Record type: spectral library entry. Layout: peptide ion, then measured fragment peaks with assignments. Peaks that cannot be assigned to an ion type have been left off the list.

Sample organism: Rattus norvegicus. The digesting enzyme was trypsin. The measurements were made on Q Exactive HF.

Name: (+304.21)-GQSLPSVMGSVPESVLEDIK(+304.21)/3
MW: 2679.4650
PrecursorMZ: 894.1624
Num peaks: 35
227.10 90 int(PE)
266.15 100 int(PSV-H2O)
284.16 37 int(PSV)
296.12 90 int(PES-H2O)
314.13 106 int(PES)
385.21 46 int(SLPS)
413.20 65 int(SVPE)
451.32 342 y1
490.29 50 b2
559.32 46 b3-H2O
564.40 219 y2
577.33 177 b3
662.42 112 a4
672.40 159 b4-H2O
679.43 222 y3
690.41 999 b4
787.46 43 b5
808.47 266 y4
856.49 234 b6-H2O
874.49 181 b6
921.56 286 y5
945.57 49 a7
955.55 279 b7-H2O
973.56 284 b7
1020.63 56 y6
1104.60 141 b8
1107.66 74 y7
1161.63 84 b9
1230.65 215 b10-H2O
1248.66 154 b10
1315.74 58 y9-H2O
1319.73 41 a11
1329.72 133 b11-H2O
1333.75 626 y9
1347.73 168 b11
Conf.: 99%

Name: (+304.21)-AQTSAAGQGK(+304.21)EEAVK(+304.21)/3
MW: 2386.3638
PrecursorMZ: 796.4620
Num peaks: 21
305.21 400 cleaved tag
376.25 530 b1
451.32 999 y1
504.31 440 b2
550.39 381 y2
621.43 497 y3
692.39 313 b4
750.47 409 y4
763.43 451 b5
834.46 520 b6
879.51 390 y5
1019.54 383 b8
1368.83 667 y7
1508.87 446 b10
1553.92 571 y9
1624.95 416 y10
1637.91 449 b11
1766.95 701 b12
1783.02 307 y12
1837.99 746 b13
1884.07 385 y13
Conf.: 99%

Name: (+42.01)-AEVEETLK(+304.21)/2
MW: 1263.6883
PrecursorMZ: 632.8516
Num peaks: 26
114.05 367 b1
201.12 92 int(EV-CO)
211.11 34 int(EV-H2O)
213.09 35 int(ET-H2O)
229.12 181 int(EV)
231.10 25 int(ET)
241.08 47 int(EE-H2O)
243.10 686 b2
259.09 100 int(EE)
305.21 59 cleaved tag
314.17 173 a3
340.15 40 int(EVE-H2O)
342.13 87 int(EET-H2O)
342.17 517 b3
358.16 92 int(EVE)
360.14 24 int(EET)
451.32 999 y1
471.21 174 b4
564.40 467 y2
647.44 31 y3-H2O
665.45 434 y3
683.29 29 b6-H2O
776.48 98 y4-H2O
794.49 287 y4
905.53 101 y5-H2O
923.54 231 y5
Conf.: 99%